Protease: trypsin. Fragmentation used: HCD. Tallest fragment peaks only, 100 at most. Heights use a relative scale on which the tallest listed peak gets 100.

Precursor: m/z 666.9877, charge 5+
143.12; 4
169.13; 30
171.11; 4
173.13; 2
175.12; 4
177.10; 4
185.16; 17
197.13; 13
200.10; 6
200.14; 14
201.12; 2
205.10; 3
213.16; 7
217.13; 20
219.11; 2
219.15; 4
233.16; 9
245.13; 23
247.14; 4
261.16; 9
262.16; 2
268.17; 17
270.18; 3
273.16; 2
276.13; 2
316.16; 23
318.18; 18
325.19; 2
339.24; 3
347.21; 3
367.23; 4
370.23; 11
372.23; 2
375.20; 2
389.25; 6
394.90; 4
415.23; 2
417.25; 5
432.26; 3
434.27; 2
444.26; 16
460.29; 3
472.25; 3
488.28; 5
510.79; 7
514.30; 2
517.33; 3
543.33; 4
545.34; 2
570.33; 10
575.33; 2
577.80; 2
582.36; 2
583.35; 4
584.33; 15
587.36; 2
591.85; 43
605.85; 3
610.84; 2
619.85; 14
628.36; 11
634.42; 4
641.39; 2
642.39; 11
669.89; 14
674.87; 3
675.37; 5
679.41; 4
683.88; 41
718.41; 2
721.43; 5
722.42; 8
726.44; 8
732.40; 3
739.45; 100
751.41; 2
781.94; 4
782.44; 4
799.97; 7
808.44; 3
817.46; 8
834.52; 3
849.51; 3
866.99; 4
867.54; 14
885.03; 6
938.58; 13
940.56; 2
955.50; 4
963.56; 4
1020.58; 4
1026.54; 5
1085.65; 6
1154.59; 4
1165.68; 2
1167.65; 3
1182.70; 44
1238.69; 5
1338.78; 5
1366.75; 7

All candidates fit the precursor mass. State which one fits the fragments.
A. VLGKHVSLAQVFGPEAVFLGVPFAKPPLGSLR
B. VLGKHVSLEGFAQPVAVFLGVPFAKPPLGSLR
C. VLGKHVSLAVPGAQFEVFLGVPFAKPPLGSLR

B, namely VLGKHVSLEGFAQPVAVFLGVPFAKPPLGSLR. In terms of matched b and y ions, the counts are 29 for A, 38 for B and 28 for C.

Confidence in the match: very strong
Matched peaks: 175.12 -> y1, 432.26 -> y4, 545.34 -> y5, 642.39 -> y6, 739.45 -> y7, 370.23 -> y7++, 867.54 -> y8, 434.27 -> y8++, 938.58 -> y9, 1085.65 -> y10, 543.33 -> y10++, 1182.70 -> y11, 591.85 -> y11++, 394.90 -> y11+++, 641.39 -> y12++, 1338.78 -> y13, 669.89 -> y13++, 726.44 -> y14++, 799.97 -> y15++, 849.51 -> y16++, 885.03 -> y17++, 213.16 -> b2, 270.18 -> b3, 721.43 -> b7, 834.52 -> b8, 963.56 -> b9, 1020.58 -> b10, 510.79 -> b10++, 1167.65 -> b11, 584.33 -> b11++, 1238.69 -> b12, 619.85 -> b12++, 1366.75 -> b13, 683.88 -> b13++, 732.40 -> b14++, 781.94 -> b15++, 817.46 -> b16++, 866.99 -> b17++, 415.23 -> y4-NH3, 722.42 -> y7-NH3, 1165.68 -> y11-NH3, 583.35 -> y11-NH3++, 517.33 -> b5-H2O, 575.33 -> b11-H2O++, 610.84 -> b12-H2O++, 674.87 -> b13-H2O++, 675.37 -> b13-NH3++, 185.16 -> a2, 143.12 -> internal LG-CO, 169.13 -> internal PV-CO, 171.11 -> internal LG, 173.13 -> internal SL-CO, 177.10 -> internal GF-CO, 197.13 -> internal PV, 200.10 -> internal AQ, 200.14 -> internal AK, 201.12 -> internal SL, 205.10 -> internal GF, 217.13 -> internal PF-CO, 219.11 -> internal FA, 219.15 -> internal VF-CO, 233.16 -> internal FL-CO, 245.13 -> internal PF, 247.14 -> internal VF, 261.16 -> internal FL, 268.17 -> internal PVA, 276.13 -> internal GFA, 316.16 -> internal PFA, 318.18 -> internal AVF, 325.19 -> internal QPV, 347.21 -> internal FAK, 367.23 -> internal PVAV, 417.25 -> internal VAVF, 444.26 -> internal PFAK, 514.30 -> internal PVAVF, 782.44 -> b15++ isotope